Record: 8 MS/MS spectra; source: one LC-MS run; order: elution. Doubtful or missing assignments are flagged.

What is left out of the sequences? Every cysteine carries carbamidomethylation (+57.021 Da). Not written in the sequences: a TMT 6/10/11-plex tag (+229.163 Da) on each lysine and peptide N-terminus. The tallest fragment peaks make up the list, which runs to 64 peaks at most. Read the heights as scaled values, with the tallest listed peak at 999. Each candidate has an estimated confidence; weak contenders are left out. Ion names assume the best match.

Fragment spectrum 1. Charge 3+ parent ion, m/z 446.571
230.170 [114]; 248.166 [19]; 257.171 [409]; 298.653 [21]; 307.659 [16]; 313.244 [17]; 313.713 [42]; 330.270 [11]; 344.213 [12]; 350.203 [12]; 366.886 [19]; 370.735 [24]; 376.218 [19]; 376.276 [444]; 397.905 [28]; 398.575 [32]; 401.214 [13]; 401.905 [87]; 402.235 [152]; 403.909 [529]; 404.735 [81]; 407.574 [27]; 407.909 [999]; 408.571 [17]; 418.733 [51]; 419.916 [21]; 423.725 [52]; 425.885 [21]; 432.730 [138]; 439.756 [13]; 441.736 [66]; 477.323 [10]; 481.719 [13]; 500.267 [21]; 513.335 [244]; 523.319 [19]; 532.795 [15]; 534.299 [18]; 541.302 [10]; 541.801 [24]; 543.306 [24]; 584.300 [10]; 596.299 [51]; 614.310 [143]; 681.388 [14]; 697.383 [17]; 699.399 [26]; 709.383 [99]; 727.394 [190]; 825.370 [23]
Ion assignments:
230.170: cleaved tag
257.171: y2++
313.713: y3++
344.213: b1
370.735: y4++
376.276: y1
432.730: b6-H3PO4++
481.719: b6++
500.267: b3-H3PO4
513.335: y2
614.310: b4-H3PO4
727.394: b5-H3PO4
825.370: b5
Call: NS(+79.97)SNIHK [0.65]; alternatively NSS(+79.97)NIHK [0.35]
The peaks do not settle the modification site.
Precursor neutral mass: 1336.691 Da

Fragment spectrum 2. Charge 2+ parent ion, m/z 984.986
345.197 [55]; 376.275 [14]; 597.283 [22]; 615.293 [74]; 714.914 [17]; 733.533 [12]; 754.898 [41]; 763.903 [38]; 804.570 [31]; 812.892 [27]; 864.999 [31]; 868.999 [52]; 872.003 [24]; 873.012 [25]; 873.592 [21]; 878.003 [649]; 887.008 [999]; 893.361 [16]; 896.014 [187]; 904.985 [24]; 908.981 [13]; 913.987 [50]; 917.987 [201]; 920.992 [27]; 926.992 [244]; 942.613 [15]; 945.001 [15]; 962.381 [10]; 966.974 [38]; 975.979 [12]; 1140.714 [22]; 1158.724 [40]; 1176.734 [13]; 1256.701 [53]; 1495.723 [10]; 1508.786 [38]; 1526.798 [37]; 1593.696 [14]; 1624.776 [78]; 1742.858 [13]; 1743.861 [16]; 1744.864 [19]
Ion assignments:
345.197: b1
376.275: y1
615.293: b5-H3PO4
733.533: y2
763.903: y11-H3PO4++
804.570: y3
812.892: y11++
873.592: y4-H3PO4
893.361: b7-H2O
975.979: prec-H2O++
1158.724: y7-H3PO4
1256.701: y7
1495.723: b11-H3PO4
1526.798: y11-H3PO4
1593.696: b11
1624.776: y11
Call: DGGSS(+79.97)PTSS(+79.97)AKK [0.50]; alternatively DGGSS(+79.97)PTS(+79.97)SAKK [0.20]; alternatively DGGSS(+79.97)PT(+79.97)SSAKK [0.15]; alternatively DGGS(+79.97)SPTSS(+79.97)AKK [0.05]
The peaks do not settle the modification site.
Precursor neutral mass: 1967.957 Da

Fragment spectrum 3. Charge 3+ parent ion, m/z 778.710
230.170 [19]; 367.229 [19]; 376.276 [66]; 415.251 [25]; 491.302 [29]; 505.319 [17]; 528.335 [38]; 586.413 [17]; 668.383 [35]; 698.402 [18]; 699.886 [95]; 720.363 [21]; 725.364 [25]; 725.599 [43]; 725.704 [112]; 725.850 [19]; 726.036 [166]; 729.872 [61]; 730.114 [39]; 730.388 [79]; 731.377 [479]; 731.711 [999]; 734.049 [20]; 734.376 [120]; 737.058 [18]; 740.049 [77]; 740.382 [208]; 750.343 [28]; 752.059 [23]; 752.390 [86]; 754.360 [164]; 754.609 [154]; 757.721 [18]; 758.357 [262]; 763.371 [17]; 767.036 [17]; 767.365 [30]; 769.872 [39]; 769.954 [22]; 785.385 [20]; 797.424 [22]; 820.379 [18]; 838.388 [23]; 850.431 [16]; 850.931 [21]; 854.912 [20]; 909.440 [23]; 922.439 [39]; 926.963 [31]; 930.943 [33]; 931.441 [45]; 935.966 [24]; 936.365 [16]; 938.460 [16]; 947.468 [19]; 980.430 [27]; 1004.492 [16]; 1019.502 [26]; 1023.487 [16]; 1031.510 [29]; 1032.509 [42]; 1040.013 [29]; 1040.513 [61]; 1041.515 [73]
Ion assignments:
230.170: cleaved tag
376.276: y1
415.251: b2
505.319: y2
528.335: b3
668.383: y3
698.402: b5-H3PO4
720.363: b11-H3PO4++
769.872: y10++
797.424: y4
854.912: y12-H3PO4++
909.440: y5-NH3
930.943: b14-H3PO4++
931.441: b14-H3PO4++ 13C
1023.487: y6-NH3
1040.513: y6
1041.515: y6 13C
Call: NAITS(+79.97)NNRNNEEYEK [0.65]; alternatively NAIT(+79.97)SNNRNNEEYEK [0.25]
The peaks do not settle the modification site.
Precursor neutral mass: 2333.108 Da

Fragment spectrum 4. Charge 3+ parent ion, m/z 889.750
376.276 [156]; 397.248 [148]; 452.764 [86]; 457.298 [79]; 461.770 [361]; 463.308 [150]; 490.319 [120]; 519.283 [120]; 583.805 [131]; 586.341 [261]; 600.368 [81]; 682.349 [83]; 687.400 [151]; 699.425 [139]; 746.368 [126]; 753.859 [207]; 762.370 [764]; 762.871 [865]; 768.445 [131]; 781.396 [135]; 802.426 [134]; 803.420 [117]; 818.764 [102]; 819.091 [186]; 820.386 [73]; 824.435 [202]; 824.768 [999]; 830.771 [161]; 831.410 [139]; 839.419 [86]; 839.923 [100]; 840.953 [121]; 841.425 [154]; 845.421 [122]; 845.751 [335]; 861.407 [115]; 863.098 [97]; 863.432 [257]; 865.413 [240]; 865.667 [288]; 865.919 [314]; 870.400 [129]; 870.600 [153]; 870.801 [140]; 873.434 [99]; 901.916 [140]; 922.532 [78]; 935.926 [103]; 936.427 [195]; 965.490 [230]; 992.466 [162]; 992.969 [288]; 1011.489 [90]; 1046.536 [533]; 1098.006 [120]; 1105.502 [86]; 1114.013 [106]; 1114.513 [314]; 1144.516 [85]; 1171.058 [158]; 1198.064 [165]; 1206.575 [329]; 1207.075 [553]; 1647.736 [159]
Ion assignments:
376.276: y1
397.248: y4++
452.764: y5-H2O++
457.298: b2
461.770: y5++
490.319: y2
519.283: y6++
583.805: y7++
586.341: b3
699.425: b4
753.859: y10-NH3++
762.370: y10++
762.871: y10++ 13C
768.445: b5-H3PO4
922.532: y5
935.926: y13-H3PO4++
936.427: y13-H3PO4++ 13C
992.466: y14-H3PO4++
992.969: y14-H3PO4++ 13C
1046.536: b7-H3PO4
1114.013: y16-H3PO4++
1144.516: b7
1647.736: b12-H3PO4
Call: LNEIS(+79.97)YDNNEEDEFRNK [0.99]
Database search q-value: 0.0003
Precursor neutral mass: 2666.228 Da

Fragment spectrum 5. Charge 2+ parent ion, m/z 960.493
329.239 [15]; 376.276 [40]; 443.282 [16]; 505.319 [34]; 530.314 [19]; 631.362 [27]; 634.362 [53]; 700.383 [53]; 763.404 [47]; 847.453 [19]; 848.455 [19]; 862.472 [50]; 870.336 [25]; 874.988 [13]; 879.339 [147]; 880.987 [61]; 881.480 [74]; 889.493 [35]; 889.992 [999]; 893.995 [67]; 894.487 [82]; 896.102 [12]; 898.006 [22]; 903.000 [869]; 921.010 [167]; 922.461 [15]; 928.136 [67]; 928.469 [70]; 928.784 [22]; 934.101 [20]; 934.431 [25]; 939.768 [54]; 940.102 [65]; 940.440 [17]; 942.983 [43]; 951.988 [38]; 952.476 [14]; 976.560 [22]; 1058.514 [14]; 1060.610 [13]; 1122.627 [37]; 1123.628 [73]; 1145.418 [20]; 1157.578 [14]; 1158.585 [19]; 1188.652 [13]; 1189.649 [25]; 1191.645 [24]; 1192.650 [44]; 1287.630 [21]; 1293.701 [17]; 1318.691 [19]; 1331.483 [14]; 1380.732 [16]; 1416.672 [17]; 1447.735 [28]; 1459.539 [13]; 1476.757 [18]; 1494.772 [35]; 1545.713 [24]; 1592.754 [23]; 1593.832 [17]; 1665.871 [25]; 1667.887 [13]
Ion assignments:
329.239: b1
376.276: y1
443.282: b2
505.319: y2
530.314: b3
631.362: b4
634.362: y3
700.383: b5-H3PO4
763.404: y4
847.453: b6-H3PO4
848.455: b6-H3PO4 13C
862.472: y5
951.988: prec-NH3++
1058.514: b7
1122.627: y7
1157.578: b8
1158.585: b8 13C
1188.652: b9-H3PO4
1191.645: y8-H3PO4
Call: VNSTS(+79.97)FIVEEEK [0.90]
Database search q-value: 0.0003
Precursor neutral mass: 1918.971 Da

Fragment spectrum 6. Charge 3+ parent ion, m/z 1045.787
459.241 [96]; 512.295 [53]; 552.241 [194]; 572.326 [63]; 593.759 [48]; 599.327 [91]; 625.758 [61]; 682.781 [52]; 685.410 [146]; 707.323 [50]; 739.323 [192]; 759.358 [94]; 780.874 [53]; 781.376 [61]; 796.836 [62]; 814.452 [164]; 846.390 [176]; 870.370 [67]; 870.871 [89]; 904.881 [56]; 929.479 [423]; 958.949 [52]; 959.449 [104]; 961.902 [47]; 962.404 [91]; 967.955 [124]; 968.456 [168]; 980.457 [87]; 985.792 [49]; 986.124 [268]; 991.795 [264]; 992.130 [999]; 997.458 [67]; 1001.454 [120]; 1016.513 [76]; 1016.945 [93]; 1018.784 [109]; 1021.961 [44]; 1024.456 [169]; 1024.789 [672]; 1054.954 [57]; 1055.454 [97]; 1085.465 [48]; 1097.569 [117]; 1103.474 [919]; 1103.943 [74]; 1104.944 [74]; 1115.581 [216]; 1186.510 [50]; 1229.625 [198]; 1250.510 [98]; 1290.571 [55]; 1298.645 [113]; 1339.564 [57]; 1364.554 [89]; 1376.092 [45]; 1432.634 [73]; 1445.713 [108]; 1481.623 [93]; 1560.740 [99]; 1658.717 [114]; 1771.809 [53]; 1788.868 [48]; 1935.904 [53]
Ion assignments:
459.241: b2
512.295: y4
552.241: y9++
572.326: b3
593.759: y10-CH4SO++
599.327: y5
625.758: y10++
682.781: y11++
685.410: b4
707.323: y12-CH4SO++
739.323: y12++
759.358: y6
796.836: y13++
814.452: b5
846.390: y7
870.370: y14++
870.871: y14++ 13C
904.881: y15-H3PO4++
929.479: b6
961.902: y16-H3PO4++
962.404: y16-H3PO4++ 13C
1016.513: b7
1024.456: prec-CH4SO+++
1054.954: y18-H3PO4++
1055.454: y18-H3PO4++ 13C
1085.465: y9-H2O
1097.569: b8-H2O
1103.474: y9
1103.943: y18++
1115.581: b8
1186.510: y10-CH4SO
1229.625: b9
1250.510: y10
1298.645: b10-H3PO4
1364.554: y11
1445.713: b11-H3PO4
1560.740: b12-H3PO4
1658.717: b12
1771.809: b13
Call: NDLLEDSVNS(+79.97)FDLNM(+15.99)PCSCSSHLR [0.99]
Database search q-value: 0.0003
Precursor neutral mass: 3134.339 Da

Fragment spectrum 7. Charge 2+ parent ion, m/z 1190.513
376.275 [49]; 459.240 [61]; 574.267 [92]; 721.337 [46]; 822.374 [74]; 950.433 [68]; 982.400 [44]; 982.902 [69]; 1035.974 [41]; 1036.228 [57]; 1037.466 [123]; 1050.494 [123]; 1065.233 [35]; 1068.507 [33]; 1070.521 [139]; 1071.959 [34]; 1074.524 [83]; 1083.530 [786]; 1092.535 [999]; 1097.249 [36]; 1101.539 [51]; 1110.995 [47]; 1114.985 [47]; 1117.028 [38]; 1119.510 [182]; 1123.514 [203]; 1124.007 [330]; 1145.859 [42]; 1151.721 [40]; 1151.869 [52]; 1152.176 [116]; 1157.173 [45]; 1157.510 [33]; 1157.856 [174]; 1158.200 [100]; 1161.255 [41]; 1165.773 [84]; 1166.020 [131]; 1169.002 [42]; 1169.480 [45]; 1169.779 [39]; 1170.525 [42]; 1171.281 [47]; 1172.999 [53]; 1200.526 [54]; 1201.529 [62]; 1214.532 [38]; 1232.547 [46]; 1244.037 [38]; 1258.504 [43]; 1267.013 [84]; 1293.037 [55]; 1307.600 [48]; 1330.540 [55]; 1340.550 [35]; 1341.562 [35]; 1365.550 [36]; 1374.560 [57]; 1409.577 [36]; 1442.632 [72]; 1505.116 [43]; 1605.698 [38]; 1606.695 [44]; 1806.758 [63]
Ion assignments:
376.275: y1
459.240: b2
574.267: b3
721.337: b4
1050.494: b7
1119.510: b8-H2O
1232.547: y9-H3PO4
1307.600: b10-H3PO4
1330.540: y9
1806.758: y13
Call: NDDFSLESTS(+79.97)NNFGS(+79.97)K [0.45]; alternatively NDDFSLES(+79.97)TSNNFGS(+79.97)K [0.30]; alternatively NDDFSLEST(+79.97)SNNFGS(+79.97)K [0.10]
The peaks do not settle the modification site.
Precursor neutral mass: 2379.011 Da

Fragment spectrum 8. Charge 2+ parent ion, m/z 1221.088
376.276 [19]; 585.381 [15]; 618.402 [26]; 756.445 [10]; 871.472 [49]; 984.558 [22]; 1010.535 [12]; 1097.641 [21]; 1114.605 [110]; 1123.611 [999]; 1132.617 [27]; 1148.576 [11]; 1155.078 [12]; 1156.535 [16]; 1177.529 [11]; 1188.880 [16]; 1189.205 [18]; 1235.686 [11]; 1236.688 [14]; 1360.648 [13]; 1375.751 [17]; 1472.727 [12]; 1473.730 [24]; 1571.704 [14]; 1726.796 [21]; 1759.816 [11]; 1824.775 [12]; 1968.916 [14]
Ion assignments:
376.276: y1
585.381: b3
618.402: y3
756.445: b5
871.472: b6
984.558: b7
1010.535: y6
1097.641: b8
1177.529: y7
1472.727: y10-H3PO4
Call: ILEGNDLLS(+79.97)S(+79.97)YNDEIK [0.90]
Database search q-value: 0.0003
Precursor neutral mass: 2440.161 Da

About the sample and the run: Sample: Plasmodium falciparum 3D7. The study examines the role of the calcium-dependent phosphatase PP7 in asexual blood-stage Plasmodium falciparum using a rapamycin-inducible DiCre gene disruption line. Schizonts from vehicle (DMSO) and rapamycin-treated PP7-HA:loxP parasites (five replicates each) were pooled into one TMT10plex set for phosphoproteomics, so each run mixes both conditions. Conditions of this sample: strain: 3D7 DiCre PP7-HA:loxP; material: schizonts (saponin-lysed parasite pellet); medium: RPMI 1640 with Albumax II in human erythrocytes; extract: SMOAC phosphopeptide enrichment, basic reversed-phase fractionation; tmt channels: vehicle (DMSO) vs rapamycin-induced PP7 disruption, 5 each; fraction: fraction 4. Protein digestion was performed with trypsin. Acquired on Orbitrap Eclipse with CID.